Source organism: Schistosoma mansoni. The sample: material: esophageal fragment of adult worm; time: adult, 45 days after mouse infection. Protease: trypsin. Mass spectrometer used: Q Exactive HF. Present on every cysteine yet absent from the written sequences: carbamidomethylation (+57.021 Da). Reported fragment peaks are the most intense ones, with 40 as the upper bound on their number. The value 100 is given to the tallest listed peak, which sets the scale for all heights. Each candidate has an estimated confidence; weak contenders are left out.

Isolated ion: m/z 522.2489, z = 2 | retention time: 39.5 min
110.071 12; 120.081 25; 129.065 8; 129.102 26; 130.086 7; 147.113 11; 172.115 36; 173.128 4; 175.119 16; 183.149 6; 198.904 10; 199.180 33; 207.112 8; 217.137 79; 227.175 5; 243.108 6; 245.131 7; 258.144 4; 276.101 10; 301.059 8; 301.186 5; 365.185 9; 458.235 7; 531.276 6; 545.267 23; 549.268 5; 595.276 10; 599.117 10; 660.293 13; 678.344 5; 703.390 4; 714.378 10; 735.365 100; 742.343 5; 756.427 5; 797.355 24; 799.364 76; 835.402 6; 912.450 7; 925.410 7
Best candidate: MIGFTEM(+15.99)AK 99%
Formula: C45H74N10O14S2
Error: +0.5 ppm
Explained intensity: 57%
Bond coverage: 6 of 8
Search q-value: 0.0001
Order not fixed by the main ion series: T5-E6, M7-A8
Identified fragments: 120.081 -> immonium F | 129.102 -> y1-18 | 130.086 -> y1-17 | 147.113 -> y1 | 217.137 -> a2 | 245.131 -> b2 | 301.186 -> y3-64 | 365.185 -> y3 | 531.276 -> y5-64 | 595.276 -> y5 | 678.344 -> y6-64 | 735.365 -> y7-64 | 742.343 -> y6 | 799.364 -> y7 | 912.450 -> y8
Likely interfering peptide: LIVDSIQHDSPADR (3+, m/z 522.60): 175.119 -> y1 | 227.175 -> b2 | 458.235 -> y4 | 545.267 -> y5 | 660.293 -> y6 | 797.355 -> y7 | 925.410 -> y8